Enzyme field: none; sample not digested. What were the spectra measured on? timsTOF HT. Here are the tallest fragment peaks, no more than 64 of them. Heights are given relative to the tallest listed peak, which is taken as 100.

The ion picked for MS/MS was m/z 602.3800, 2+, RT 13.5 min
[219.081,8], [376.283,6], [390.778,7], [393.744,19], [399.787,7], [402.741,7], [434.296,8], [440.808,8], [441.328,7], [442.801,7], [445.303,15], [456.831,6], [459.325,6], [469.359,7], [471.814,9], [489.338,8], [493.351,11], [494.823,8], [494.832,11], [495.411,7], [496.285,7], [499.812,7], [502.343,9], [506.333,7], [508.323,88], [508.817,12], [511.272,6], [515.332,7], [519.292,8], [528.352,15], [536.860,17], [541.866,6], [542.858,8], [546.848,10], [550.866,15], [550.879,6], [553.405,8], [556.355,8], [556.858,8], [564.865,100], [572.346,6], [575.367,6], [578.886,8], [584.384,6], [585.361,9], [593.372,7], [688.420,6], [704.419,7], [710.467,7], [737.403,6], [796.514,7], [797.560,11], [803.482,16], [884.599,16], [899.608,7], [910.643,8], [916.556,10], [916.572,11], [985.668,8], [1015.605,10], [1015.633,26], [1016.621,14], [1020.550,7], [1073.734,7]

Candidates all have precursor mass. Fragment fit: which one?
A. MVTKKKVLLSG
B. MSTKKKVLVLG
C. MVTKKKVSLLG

Candidate B: MSTKKKVLVLG. The b and y ions that match come to 2 for A, 10 for B and 4 for C.

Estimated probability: 0.99
What each peak is: b2 (219.081); y9 2+ (493.351); b9-NH3 2+ (499.812); b9 2+ (508.323); y10-NH3 2+ (528.352); y10 2+ (536.860); b10-NH3 2+ (556.355); b10-NH3 2+ 13C (556.858); b10 2+ (564.865); precursor-H2O 2+ (593.372); b6 (704.419); b7 (803.482); b8 (916.572); y9 (985.668); b9 (1015.633)